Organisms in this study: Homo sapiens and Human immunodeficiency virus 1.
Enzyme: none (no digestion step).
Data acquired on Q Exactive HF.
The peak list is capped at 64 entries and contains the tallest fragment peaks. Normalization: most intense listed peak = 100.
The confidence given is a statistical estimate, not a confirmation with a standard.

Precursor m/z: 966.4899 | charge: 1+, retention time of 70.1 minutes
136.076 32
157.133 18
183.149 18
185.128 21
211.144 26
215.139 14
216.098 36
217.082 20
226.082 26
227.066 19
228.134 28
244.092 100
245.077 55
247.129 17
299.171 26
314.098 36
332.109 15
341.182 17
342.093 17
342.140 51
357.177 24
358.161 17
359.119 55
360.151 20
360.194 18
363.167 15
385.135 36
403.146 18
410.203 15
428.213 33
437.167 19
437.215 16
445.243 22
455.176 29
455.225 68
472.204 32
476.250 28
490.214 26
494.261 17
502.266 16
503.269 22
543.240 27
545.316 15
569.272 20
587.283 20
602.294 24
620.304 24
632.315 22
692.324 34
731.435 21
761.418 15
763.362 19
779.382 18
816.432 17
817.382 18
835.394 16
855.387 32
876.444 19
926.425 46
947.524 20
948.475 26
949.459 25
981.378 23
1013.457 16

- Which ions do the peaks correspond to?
  494.261	y4+
360.151	b4+
620.304	b6+
835.394	b8+
215.139	y2-H2O+
476.250	y4-H2O+
342.140	b4-H2O+
455.225	b5-H2O+
602.294	b6-H2O+
817.382	b8-H2O+
948.475	prec-H2O+
949.459	prec-NH3+

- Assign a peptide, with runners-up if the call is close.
  1. NSASIFNTL, probability 99%

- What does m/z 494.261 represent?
  Assignment for m/z 494.261: y4+, i.e. the last 4 residues (FNTL), charge 1+.

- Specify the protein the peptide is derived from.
  Small G protein signaling modulator 3 (SGSM3, Q96HU1, Homo sapiens), residues 329 to 337.